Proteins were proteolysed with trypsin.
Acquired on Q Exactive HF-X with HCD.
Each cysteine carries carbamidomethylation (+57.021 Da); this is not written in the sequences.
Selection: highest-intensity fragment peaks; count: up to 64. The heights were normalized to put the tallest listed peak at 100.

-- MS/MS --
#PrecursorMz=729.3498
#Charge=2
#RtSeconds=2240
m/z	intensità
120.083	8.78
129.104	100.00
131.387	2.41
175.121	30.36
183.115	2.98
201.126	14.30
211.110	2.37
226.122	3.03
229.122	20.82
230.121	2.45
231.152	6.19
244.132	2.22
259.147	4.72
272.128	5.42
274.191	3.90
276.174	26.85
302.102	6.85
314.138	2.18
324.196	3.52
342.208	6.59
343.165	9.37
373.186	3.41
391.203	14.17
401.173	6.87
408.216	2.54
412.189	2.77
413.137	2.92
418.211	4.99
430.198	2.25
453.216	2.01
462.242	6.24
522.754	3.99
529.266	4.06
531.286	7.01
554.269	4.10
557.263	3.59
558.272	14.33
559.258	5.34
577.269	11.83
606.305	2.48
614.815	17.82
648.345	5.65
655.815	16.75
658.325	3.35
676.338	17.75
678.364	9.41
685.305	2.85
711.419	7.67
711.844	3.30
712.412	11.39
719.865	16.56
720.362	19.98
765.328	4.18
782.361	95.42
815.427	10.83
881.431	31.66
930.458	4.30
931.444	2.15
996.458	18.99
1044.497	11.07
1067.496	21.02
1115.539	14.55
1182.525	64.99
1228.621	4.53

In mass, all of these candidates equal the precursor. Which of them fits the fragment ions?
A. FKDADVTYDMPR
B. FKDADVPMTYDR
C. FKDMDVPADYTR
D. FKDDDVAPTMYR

Answer: B (FKDADVPMTYDR).

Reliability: 99%
Fragment annotation: 120.083 -> imm F | 175.121 -> y1 | 244.132 -> KD internal | 259.147 -> b2-NH3 | 276.174 -> b2 | 302.102 -> DAD internal | 391.203 -> b3 | 401.173 -> DADV internal | 430.198 -> KDAD internal | 453.216 -> y3 | 462.242 -> b4 | 554.269 -> y4 | 559.258 -> b5-H2O | 577.269 -> b5 | 648.345 -> a6 | 655.815 -> y11²⁺ | 658.325 -> b6-H2O | 676.338 -> b6 | 685.305 -> y5 | 765.328 -> y6-NH3 | 782.361 -> y6 | 881.431 -> y7 | 996.458 -> y8 | 1067.496 -> y9 | 1182.525 -> y10
Probably co-isolated: EVIANDHFINER, 2+, precursor 728.87. Ions: 229.122 -> b2 | 342.208 -> b3 | 418.211 -> y3 | 678.364 -> y5 | 815.427 -> y6 | 930.458 -> y7 | 1044.497 -> y8 | 1115.539 -> y9 | 1228.621 -> y10